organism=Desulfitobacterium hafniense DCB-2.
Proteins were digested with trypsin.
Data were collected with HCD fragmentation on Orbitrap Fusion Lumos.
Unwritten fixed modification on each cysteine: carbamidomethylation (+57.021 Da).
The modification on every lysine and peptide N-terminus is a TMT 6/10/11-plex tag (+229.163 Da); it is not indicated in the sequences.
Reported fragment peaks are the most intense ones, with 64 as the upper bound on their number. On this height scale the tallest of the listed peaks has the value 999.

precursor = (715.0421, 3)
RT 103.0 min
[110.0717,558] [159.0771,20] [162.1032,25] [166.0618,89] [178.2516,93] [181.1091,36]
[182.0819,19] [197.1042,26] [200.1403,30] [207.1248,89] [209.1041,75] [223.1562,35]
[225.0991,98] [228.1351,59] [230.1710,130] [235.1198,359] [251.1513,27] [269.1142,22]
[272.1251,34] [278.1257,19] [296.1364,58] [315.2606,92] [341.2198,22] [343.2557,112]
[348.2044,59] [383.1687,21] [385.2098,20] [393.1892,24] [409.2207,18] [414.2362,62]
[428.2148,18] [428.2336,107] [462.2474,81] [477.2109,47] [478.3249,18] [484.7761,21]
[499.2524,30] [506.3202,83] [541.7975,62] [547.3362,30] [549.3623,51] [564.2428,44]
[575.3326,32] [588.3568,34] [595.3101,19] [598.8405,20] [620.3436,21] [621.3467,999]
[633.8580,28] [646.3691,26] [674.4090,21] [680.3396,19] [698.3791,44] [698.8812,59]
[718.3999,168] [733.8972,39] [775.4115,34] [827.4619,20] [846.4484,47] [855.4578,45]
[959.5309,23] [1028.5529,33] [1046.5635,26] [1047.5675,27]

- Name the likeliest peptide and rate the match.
  IYDPHINIAEAISHASY
Confidence: 0.99
Next best: none found

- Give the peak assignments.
  110.07 = Imm-H | 159.08 = internal AS | 181.11 = internal HA-CO | 182.08 = y1 | 197.10 = internal SH-CO | 200.14 = internal IN-CO | 207.12 = internal PH-CO | 209.10 = internal HA | 223.16 = internal HI-CO | 225.10 = internal SH | 228.14 = internal IN | 230.17 = tag ion | 235.12 = internal PH | 251.15 = internal HI | 269.11 = y2 | 272.13 = internal AEA | 278.13 = internal SHA-H2O | 296.14 = internal SHA | 315.26 = a1 | 341.22 = internal INI | 343.26 = b1 | 348.20 = internal PHI | 383.17 = internal SHAS | 385.21 = internal IAEA | 409.22 = internal AISH | 428.21 = internal NIAE | 428.23 = b5^2 | 462.25 = internal PHIN | 477.21 = y4 | 478.32 = a2 | 484.78 = b6^2 | 506.32 = b2 | 541.80 = b7^2 | 564.24 = y5 | 575.33 = internal PHINI | 621.35 = b3 | 633.86 = b9^2 | 646.37 = internal PHINIA | 698.38 = b10^2 | 698.88 = b10^2 13C | 718.40 = b4 | 733.90 = b11^2 | 827.46 = a5 | 855.46 = b5